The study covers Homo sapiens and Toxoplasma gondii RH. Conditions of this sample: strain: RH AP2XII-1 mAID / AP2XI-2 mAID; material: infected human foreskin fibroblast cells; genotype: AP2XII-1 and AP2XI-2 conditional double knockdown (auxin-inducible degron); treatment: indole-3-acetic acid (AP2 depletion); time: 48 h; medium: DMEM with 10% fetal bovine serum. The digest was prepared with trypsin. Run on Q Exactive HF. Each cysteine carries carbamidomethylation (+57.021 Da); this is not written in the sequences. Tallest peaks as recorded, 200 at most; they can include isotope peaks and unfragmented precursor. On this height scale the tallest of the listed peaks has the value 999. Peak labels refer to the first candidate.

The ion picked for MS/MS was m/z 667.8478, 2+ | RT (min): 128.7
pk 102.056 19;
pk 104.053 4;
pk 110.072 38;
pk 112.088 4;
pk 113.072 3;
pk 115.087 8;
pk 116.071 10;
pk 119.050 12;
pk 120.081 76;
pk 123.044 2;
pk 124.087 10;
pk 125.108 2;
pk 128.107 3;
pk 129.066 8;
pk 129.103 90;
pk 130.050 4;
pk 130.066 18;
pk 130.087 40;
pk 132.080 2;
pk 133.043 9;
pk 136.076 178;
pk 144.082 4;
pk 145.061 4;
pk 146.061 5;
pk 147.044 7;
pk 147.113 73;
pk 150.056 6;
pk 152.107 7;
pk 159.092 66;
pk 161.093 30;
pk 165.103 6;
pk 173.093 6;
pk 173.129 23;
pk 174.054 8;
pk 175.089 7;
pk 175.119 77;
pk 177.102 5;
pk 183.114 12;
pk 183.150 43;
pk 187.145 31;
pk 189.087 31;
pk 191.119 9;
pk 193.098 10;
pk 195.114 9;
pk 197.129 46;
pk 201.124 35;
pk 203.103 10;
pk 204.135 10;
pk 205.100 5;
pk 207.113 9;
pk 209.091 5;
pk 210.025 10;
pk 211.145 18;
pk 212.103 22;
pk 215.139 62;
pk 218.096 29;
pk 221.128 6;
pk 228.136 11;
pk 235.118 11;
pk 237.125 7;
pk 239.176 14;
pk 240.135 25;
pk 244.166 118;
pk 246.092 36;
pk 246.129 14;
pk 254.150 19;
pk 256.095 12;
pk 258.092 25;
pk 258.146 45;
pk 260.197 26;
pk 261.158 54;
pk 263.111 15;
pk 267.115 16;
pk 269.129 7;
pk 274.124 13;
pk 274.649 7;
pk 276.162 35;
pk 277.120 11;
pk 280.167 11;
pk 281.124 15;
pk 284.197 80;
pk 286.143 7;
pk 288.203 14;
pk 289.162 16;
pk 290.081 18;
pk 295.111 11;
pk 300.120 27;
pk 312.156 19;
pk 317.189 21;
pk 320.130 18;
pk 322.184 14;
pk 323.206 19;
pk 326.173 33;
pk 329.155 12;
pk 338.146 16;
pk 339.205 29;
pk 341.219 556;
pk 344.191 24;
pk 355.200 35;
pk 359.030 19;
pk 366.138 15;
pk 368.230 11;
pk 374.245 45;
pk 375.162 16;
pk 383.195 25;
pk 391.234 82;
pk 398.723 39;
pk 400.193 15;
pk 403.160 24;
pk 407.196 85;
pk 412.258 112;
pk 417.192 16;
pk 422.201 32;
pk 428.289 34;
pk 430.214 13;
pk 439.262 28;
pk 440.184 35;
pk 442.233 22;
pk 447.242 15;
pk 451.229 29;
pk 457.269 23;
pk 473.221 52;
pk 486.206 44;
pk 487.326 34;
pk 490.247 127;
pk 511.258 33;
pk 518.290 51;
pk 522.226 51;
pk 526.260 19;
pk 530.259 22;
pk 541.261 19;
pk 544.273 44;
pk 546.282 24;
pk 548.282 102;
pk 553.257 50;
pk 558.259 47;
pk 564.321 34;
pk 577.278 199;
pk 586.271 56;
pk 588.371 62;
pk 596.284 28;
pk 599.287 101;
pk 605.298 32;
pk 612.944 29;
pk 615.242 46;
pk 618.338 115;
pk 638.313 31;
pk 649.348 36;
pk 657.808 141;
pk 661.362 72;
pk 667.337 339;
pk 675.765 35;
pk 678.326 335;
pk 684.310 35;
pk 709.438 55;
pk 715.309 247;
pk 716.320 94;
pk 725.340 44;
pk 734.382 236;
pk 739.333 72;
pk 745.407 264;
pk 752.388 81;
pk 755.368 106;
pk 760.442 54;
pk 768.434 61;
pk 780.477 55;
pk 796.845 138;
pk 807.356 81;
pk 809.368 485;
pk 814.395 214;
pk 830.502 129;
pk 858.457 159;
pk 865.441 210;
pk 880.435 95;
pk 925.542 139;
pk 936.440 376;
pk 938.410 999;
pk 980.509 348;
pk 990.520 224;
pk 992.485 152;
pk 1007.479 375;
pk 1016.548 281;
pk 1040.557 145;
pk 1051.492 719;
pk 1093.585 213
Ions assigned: 102.056 is immonium E, 104.053 is immonium M, 112.088 is immonium R-17, 175.119 is y1, 284.197 is b3, 286.143 is internal-TSP, 320.130 is internal-MTS, 473.221 is y4-17, 490.247 is y4, 577.278 is y5, 678.326 is y6, 809.368 is y7, 938.410 is y8, 1051.492 is y9
Assignment: AVLLEMTSPMSR [0.99]
Modifications: none; Precursor error: +5.7 ppm; Backbone bonds with an ion: 7 of 11; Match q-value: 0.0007; Source protein: Non-specific serine/threonine protein kinase (BN1205_015350, B9Q562); Observed mass: 1333.681 Da